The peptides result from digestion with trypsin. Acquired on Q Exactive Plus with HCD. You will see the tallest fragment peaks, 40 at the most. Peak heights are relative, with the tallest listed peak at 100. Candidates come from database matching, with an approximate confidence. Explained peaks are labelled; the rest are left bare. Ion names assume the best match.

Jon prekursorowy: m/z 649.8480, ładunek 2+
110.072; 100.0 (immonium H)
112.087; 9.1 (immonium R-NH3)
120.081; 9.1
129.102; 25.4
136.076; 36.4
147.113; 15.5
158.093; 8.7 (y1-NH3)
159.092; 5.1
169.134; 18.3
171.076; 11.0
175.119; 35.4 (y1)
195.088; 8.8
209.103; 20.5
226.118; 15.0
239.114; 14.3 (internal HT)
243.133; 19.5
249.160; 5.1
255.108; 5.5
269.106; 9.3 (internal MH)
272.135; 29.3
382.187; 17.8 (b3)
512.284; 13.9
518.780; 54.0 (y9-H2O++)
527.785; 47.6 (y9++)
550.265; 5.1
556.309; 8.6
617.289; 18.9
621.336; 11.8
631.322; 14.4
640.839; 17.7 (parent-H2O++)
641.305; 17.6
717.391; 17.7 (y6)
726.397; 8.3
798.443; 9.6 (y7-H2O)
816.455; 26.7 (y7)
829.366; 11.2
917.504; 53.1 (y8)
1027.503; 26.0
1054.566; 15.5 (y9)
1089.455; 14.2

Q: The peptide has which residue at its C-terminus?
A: The residue is arginine (R).

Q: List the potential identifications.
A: LMHTVEQATLR (confidence 99%)